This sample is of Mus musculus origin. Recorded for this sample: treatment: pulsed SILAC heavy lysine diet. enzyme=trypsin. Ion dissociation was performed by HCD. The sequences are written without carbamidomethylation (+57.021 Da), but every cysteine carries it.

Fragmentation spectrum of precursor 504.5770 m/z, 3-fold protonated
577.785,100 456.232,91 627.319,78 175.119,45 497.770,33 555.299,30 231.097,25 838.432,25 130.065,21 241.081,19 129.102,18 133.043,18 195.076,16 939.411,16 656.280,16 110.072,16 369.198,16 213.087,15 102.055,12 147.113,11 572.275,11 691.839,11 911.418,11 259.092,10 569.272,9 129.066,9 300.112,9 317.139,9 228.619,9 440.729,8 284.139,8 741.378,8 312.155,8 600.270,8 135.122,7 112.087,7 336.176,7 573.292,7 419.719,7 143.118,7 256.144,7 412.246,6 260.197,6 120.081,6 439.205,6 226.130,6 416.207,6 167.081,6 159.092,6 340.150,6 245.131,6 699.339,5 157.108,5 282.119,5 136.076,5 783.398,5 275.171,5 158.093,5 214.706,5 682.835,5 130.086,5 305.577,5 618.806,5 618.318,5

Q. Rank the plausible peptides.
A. EEVCRPWVSGHR
Conf.: confident
Other possibilities: none in contention

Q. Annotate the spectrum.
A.
577.785: y9^2+
456.232: y4
627.319: y10^2+
175.119: y1
497.770: y8^2+
555.299: y5
231.097: a2
838.432: y7
241.081: b2-H2O
133.043: imm. C(cam)
939.411: b7-H2O
656.280: b5-H2O
110.072: imm. H
369.198: y3
102.055: a1
691.839: y11^2+
259.092: b2
569.272: y9-NH3^2+
317.139: int(CR)
228.619: y4^2+
284.139: int(PW)
741.378: y6
600.270: int(CRPW)
112.087: imm. R-NH3
419.719: y7^2+
256.144: int(PW-CO)
439.205: y4-NH3
416.207: int(VCR)
159.092: imm. W
340.150: b3-H2O
157.108: y1-H2O
282.119: int(SGH)
158.093: y1-NH3
682.835: y11-H2O^2+
618.806: y10-NH3^2+
618.318: y10-H2O^2+

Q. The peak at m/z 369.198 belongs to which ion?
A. It is y3 at m/z 369.198: the last 3 residues (GHR), charge 1+.

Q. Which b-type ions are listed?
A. b2.

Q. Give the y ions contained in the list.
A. y1, y3, y4, y5, y6, y7, y8, y9, y10 and y11.